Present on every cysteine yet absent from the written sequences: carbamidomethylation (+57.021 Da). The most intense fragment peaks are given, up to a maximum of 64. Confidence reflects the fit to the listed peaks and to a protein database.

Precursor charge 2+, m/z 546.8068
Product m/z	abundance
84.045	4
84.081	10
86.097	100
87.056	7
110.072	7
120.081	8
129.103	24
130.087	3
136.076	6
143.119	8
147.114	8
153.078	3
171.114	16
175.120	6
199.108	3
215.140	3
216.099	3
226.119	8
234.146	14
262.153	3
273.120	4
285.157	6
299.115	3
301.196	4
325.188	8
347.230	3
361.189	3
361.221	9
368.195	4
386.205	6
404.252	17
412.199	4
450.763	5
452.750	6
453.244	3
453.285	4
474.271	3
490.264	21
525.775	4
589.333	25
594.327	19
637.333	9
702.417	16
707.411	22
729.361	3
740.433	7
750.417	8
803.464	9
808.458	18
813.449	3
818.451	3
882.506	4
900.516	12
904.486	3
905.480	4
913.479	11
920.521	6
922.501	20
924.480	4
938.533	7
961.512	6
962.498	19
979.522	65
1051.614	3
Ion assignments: 84.045 [imm. Q-NH3], 84.081 [imm. K-NH3], 86.097 [imm. L/I], 129.103 [y(1)-H2O], 130.087 [y(1)-NH3], 136.076 [imm. Y], 143.119 [a(1)], 147.114 [y(1)], 171.114 [b(1)], 368.195 [b(3)-H2O], 386.205 [b(3)], 452.750 [y(7)-H2O++], 453.244 [y(7)-NH3++], 594.327 [y(4)], 707.411 [y(5)], 904.486 [y(7)-H2O], 905.480 [y(7)-NH3], 922.501 [y(7)]
Putative peptide: (ac)-KQSIRQYK (confidence 90%)
Modifications: acetylation on the N-terminus
Elemental formula: C48H81N15O14
Theoretical neutral mass: 1091.6087 Da
Precursor mass error: -8.9 ppm
Observed mass: 1091.599 Da
Order not fixed by the main ion series: Q2-S3, R5-Y7

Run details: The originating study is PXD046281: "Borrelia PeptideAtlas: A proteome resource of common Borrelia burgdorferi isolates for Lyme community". Sample from Borreliella burgdorferi. Experimental condition: run type: fraction series; strain: B31-5A4; extract: total proteome, high pH reversed-phase fractionation; fraction: fraction 14.